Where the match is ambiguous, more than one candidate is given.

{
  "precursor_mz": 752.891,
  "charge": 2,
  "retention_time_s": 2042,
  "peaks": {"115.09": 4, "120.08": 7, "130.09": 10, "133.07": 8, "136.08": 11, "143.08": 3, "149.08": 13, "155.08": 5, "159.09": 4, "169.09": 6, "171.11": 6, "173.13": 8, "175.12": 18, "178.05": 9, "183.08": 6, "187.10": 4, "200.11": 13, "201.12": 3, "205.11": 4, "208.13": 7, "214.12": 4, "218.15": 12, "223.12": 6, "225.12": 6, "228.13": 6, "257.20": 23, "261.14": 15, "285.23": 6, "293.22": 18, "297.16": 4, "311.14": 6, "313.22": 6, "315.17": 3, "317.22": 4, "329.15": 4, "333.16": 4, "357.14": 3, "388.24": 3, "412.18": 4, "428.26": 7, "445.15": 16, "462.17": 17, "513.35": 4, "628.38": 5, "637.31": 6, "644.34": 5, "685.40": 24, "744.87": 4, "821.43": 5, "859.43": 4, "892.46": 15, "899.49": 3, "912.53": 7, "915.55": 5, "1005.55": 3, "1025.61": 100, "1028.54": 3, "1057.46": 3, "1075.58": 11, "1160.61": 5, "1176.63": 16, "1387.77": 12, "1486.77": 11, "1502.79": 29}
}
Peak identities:
- 218.15: y2 +AK
- 317.22: y3 +V
- 915.55: y8
- 1075.58: y9 +C[Carbamidomethyl]
- 1176.63: y10 +T
- 329.15: b3 +EAQ
- 130.09: y1-NH3
- 201.12: y2-NH3
- 644.34: y11-NH3(2+)
- 183.08: b2-H2O
- 311.14: b3-H2O
- 412.18: b4-H2O
- 1057.46: b9-H2O
Peptide: EAQTC[Carbamidomethyl]DLKELVAK, 90%
Mods: carbamidomethylation on C5
Explained intensity: 15%
Cleavages seen: 5 of 12
Neutral mass: 1503.767 Da

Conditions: The study examines the role of acylamino acid-releasing enzymes (AARE), proteases acting on oxidized proteins, in plant ageing in the moss Physcomitrella and in Arabidopsis. Proteomics here covers immunoprecipitations of Citrine-tagged PpAARE isoforms from Physcomitrella protonema to identify the tagged protein and its interaction partners, including other AARE isoforms. The sample: organism: Physcomitrella patens. Digestion protease: trypsin. Analysis was carried out on Q Exactive.